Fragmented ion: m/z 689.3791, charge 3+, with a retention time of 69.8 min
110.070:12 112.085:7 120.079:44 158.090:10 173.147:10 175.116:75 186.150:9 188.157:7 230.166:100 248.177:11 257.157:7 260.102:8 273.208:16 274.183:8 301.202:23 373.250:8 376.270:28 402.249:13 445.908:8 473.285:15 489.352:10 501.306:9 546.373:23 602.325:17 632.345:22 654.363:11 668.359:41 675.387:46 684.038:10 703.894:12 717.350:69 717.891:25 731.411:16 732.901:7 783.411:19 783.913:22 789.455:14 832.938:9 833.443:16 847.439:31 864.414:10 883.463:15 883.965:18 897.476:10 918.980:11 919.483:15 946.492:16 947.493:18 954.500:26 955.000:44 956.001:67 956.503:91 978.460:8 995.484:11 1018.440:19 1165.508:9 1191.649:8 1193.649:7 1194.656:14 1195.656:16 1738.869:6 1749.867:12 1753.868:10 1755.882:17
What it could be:
1) [TMT6plex]-ATAEDFNK[TMT6plex]VMQVVR [secure, 99%]
Molecular formula: C85[13C]8H154N22[15N]2O26S
Monoisotopic mass: 2065.1396 Da
Mass error: -11.7 ppm
Explained intensity: 55%
Backbone bonds with an ion: 13 of 13
Precursor neutral mass: 2065.115 Da
Residues the ladder does not order: none
Identified fragments:
immonium R-NH3	112.085
immonium F	120.079
y1-NH3	158.090
y1	175.116
tag ion	230.166
y2-NH3	257.157
MQ internal	260.102
a1	273.208
y2	274.183
b1	301.202
y3	373.250
b2	402.249
b3	473.285
y4	501.306
b4	602.325
y5	632.345
b8++	668.359
y9++	675.387
b5	717.350
b9++	717.891
y6	731.411
y10++	732.901
b10++	783.411
b10++ isotope	783.913
y12++	832.938
y12++ isotope	833.443
b11++	847.439
b6	864.414
y13++	883.463
y13++ isotope	883.965
b7	978.460

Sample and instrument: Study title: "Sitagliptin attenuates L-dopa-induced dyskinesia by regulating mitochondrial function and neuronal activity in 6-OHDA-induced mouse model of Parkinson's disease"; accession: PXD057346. The sample analysed here came from Mus musculus. Digestion protease: trypsin. Fragmentation was carried out by HCD, with Orbitrap Exploris 240 as the instrument.